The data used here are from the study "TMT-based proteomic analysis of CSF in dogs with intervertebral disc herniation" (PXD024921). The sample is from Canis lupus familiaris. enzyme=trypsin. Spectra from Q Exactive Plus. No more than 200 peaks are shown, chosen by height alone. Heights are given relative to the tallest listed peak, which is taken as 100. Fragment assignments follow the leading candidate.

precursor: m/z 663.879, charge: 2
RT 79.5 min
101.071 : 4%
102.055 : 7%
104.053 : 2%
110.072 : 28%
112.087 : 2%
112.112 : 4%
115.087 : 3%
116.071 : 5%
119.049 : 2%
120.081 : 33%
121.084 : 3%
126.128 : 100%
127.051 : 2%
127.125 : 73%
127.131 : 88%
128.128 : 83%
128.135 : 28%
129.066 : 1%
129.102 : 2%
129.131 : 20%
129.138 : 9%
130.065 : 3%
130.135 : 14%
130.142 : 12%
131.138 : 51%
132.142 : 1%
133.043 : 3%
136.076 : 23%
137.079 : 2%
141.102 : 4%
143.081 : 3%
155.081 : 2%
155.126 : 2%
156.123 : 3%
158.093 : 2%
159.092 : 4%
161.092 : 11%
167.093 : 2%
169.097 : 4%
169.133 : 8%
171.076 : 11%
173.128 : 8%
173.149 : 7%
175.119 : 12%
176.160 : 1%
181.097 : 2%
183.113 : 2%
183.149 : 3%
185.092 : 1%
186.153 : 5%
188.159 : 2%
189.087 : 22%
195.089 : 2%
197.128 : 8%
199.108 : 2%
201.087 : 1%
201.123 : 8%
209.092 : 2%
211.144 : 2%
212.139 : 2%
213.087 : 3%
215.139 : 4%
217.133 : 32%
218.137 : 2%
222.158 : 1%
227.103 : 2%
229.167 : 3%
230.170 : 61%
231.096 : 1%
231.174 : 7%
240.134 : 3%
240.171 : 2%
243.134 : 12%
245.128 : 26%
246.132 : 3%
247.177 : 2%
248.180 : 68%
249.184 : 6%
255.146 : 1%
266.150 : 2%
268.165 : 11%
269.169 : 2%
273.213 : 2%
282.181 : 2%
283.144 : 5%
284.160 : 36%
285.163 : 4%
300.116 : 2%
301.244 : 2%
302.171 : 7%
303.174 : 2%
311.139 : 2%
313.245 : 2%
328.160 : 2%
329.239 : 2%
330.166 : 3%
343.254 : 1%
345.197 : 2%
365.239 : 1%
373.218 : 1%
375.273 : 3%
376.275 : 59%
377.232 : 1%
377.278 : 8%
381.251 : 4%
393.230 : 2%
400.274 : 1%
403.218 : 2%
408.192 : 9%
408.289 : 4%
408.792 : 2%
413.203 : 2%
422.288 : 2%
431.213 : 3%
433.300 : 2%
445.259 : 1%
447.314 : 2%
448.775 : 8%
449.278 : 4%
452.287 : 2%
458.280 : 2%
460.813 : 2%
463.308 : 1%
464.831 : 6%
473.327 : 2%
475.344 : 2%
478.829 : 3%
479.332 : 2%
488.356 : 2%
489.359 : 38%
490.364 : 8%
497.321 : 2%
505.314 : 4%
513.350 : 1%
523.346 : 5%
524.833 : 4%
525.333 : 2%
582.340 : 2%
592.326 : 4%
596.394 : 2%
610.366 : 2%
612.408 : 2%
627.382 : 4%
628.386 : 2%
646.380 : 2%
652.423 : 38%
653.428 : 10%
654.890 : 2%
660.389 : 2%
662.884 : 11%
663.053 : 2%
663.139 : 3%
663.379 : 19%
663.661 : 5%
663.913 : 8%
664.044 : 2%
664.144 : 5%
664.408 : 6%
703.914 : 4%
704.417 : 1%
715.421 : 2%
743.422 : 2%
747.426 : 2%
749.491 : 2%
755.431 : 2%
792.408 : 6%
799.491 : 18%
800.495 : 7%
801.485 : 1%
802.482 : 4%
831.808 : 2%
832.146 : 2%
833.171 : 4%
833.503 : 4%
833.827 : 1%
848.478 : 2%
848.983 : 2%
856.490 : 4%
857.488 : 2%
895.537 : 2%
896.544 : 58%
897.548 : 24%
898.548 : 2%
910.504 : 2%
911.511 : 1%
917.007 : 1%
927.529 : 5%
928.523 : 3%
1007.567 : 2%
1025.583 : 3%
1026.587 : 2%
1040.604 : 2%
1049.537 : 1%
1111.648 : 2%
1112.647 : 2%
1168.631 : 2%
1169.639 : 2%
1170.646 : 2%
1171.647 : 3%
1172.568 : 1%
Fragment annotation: 376.275 = y1, 489.359 = y2, 652.423 = y3, 799.491 = y4, 896.544 = y5, 448.775 = y5^2+, 1025.583 = y6, 189.087 = b2, 302.171 = b3, 431.213 = b4, 1007.567 = y6-18, 171.076 = b2-18, 284.160 = b3-18, 413.203 = b4-18, 161.092 = a2, 403.218 = a4, 173.128 = internal SL-28, 183.113 = internal SL-18, 199.108 = internal EP-28, 201.123 = internal SL, 209.092 = internal EP-18, 215.139 = internal LE-28, 217.133 = internal PF-28, 227.103 = internal EP, 243.134 = internal LE, 245.128 = internal PF, 283.144 = internal FY-28, 311.139 = internal FY, 330.166 = internal SLE, 408.192 = internal PFY, 102.055 = Imm-E, 120.081 = Imm-F, 136.076 = Imm-Y, 230.170 = whole tag, 126.128 = reporter, 127.125 = reporter, 127.131 = reporter, 128.128 = reporter, 128.135 = reporter, 129.131 = reporter, 129.138 = reporter, 130.135 = reporter, 130.142 = reporter, 131.138 = reporter, 121.084 = Imm-F iso1, 132.142 = reporter iso1, 137.079 = Imm-Y iso1, 218.137 = internal PF-28 iso1, 231.174 = whole tag iso1, 246.132 = internal PF iso1, 285.163 = b3-18 iso1, 303.174 = b3 iso1, 377.278 = y1 iso1, 449.278 = y5^2+ iso1, 490.364 = y2 iso1, 653.428 = y3 iso1, 800.495 = y4 iso1, 897.548 = y5 iso1, 898.548 = y5 iso2, 1026.587 = y6 iso1
Peptide call: TSLEPFYLK[TMT6plex]
Estimated probability: 0.99
Next best: none close
Modifications: a TMT 6/10/11-plex tag on K9
Molecular formula: C61[13C]4H100N11[15N]O17
Calculated monoisotopic mass: 1325.7434 Da
Bond coverage: 7 of 8
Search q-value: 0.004
Protein match: Serpin family G member 1 (SERPING1, A0A8P0NZC4)
Position in protein: 436-444
Protein's organism: Canis lupus